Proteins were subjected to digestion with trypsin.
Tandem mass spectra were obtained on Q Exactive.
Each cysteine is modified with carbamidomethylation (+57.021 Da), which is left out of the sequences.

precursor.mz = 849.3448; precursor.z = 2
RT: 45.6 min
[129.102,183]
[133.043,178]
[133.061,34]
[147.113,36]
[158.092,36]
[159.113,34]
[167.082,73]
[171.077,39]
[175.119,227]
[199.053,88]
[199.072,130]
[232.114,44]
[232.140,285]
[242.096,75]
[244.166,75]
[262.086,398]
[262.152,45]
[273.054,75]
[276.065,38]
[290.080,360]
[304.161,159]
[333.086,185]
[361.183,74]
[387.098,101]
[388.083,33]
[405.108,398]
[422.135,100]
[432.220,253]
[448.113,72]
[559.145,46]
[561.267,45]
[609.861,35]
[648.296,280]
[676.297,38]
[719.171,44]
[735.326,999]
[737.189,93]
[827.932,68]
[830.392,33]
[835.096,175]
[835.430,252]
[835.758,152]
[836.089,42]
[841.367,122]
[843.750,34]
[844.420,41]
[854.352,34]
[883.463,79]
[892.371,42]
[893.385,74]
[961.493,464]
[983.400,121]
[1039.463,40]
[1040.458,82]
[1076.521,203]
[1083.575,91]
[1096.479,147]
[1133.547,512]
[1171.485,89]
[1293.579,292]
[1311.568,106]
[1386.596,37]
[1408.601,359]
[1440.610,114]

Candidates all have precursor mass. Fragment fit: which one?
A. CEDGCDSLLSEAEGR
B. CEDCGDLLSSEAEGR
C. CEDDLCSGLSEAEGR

The answer is CEDCGDLLSSEAEGR, option B. In terms of matched b and y ions, the counts are 13 for A, 15 for B and 10 for C.

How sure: high, 99%
Ion assignments:
133.043,a1
158.092,y1-NH3
175.119,y1
232.140,y2
262.086,a2
276.065,internal DC
290.080,b2
333.086,internal DCG
361.183,y3
387.098,b3-H2O
405.108,b3
432.220,y4
448.113,internal DCGD
561.267,y5
648.296,y6
719.171,b6-H2O
735.326,y7
737.189,b6
830.392,y8-H2O
961.493,y9
1076.521,y10
1133.547,y11
1293.579,y12
1408.601,y13